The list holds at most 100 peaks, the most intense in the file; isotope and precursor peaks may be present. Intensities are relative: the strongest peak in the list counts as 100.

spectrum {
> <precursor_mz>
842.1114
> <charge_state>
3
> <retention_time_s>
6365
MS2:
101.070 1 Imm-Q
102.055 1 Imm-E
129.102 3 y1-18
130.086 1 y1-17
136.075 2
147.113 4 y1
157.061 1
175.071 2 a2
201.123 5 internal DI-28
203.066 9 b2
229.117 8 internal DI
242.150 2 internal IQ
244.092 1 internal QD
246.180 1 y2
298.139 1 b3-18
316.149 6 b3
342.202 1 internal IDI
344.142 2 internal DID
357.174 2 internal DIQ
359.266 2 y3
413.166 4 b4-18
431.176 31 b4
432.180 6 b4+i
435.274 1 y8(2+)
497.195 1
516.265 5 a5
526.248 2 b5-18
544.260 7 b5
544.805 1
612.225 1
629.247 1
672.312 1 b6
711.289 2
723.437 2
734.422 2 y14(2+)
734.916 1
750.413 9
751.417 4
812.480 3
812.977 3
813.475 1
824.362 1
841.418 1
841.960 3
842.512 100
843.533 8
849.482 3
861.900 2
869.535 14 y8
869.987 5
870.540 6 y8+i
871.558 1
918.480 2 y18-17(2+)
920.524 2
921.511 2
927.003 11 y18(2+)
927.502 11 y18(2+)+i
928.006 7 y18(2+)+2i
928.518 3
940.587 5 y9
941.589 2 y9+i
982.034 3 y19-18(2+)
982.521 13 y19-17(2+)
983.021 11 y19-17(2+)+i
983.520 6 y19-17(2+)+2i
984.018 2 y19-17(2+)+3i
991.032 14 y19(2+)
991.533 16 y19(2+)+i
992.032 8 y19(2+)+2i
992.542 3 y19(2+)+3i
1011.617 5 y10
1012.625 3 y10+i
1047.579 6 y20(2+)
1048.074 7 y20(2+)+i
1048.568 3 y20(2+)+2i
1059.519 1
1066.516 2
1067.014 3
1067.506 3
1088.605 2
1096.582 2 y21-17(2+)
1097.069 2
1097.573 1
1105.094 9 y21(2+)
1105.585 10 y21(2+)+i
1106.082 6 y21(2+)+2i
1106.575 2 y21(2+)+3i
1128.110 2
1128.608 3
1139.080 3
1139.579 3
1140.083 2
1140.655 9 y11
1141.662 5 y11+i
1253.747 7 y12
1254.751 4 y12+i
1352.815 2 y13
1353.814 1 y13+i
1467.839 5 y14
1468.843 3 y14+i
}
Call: SDIDIQDNGVDVIEAAPVKADIVK
Match confidence: confident
Formula: C109H182N28O40
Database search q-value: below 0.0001
Residues whose order the peaks leave open: S1-D2, D7-V10, P17-D21
Probably co-isolated: AM(ox)ENLLQKDPSINVIHTINEPAAVGAYQALK, 4+, precursor 841.95. Ions: y7 (750.413); y8 (849.482); y9 (920.524); b9 (1059.519); y11 (1088.605)

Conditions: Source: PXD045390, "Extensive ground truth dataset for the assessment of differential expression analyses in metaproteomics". The protease here was trypsin. Fragmentation: HCD; instrument: Orbitrap Exploris 480.